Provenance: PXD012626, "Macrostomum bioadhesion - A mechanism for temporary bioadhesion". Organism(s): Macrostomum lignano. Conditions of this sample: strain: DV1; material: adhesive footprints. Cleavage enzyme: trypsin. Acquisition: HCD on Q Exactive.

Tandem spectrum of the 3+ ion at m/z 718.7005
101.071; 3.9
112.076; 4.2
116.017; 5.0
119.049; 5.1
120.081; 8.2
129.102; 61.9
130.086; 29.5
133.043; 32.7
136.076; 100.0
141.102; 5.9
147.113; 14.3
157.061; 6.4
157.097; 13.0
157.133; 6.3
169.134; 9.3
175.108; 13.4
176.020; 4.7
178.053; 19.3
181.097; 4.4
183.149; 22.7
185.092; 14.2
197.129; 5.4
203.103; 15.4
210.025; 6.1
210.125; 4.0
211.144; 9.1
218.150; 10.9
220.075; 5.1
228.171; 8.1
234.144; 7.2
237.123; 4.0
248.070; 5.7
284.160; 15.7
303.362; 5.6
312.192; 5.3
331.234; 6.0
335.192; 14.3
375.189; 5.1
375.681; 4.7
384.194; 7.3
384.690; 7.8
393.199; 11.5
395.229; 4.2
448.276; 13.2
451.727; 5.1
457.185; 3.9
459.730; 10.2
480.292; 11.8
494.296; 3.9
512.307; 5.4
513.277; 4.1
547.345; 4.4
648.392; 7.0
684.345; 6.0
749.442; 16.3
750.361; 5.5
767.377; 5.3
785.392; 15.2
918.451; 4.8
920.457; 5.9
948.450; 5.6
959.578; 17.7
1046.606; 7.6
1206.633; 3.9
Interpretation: QLRN[Deamidated]GNTYC[Carbamidomethyl]SPITTVITSK
Certainty: favoured, 65%
Close rivals: Q[Deamidated]LRNGNTYC[Carbamidomethyl]SPITTVITSK (outside chance, 30%)
Measured neutral mass: 2153.080 Da
Peak labels for the leading candidate: y1 = 147.113 | y2 = 234.144 | y3 = 335.192 | y4 = 448.276 | y5 = 547.345 | y6 = 648.392 | y7 = 749.442 | y9 = 959.578 | y9^2 = 480.292 | y10 = 1046.606 | y11 = 1206.633 | b4 = 513.277 | b6 = 684.345 | b7 = 785.392 | b7^2 = 393.199 | b8 = 948.450 | y1-18 = 129.102 | y1-17 = 130.086 | b7-18 = 767.377 | b7-18^2 = 384.194 | b7-17^2 = 384.690 | a1 = 101.071 | a8 = 920.457 | int(SP-28) = 157.097 | int(TT-28) = 175.108 | int(PI-28) = 183.149 | int(SP) = 185.092 | int(TT) = 203.103 | int(PI) = 211.144 | int(C[Carbamidomethyl]S-28) = 220.075 | int(C[Carbamidomethyl]S) = 248.070 | int(PIT) = 312.192 | int(PITTV) = 512.307 | imm(C(cam)) = 133.043 | imm(Y) = 136.076